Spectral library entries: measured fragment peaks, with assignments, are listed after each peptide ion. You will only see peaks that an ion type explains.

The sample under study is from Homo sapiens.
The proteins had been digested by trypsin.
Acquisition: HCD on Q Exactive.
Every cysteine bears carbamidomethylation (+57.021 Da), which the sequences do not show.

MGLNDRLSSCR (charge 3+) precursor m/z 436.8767
143.118|8 [int. GL-CO] 158.092|6 [y1-NH3] 171.113|2 [int. GL]
175.119|56 [y1] 189.069|4 [b2] 318.123|1 [y2-NH3]
389.703|15 [y6 2+] 422.181|3 [y3] 447.218|2 [y7 2+]
495.724|3 [y8-NH3 2+] 504.237|14 [y8 2+] 509.215|7 [y4]
560.780|14 [y9 2+] 580.285|4 [y10-H2O 2+] 580.781|5 [y10-NH3 2+]
589.291|100 [y10 2+] 622.297|6 [y5] 990.437|4 [y8-NH3]
P(correct): 0.99

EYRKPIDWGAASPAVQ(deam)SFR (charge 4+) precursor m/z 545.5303
129.066|11 [int. GA] 136.076|67 [Y immonium] 141.102|24 [int. PA-CO]
158.093|11 [y1-NH3] 159.092|48 [W immonium] 169.097|25 [int. PA]
175.119|51 [y1] 322.187|12 [y2] 403.216|22 [y7 2+]
409.220|68 [y3] 520.252|18 [y4-H2O] 537.279|12 [y11-H2O 2+]
538.262|100 [y4] 608.811|15 [b10 2+] 635.322|13 [b11-H2O 2+]
637.329|79 [y5] 644.328|15 [b11 2+] 678.839|29 [b12-H2O 2+]
687.843|25 [b12 2+] 708.368|45 [y6] 805.427|23 [y7]
902.472|12 [b7]
P(correct): 0.98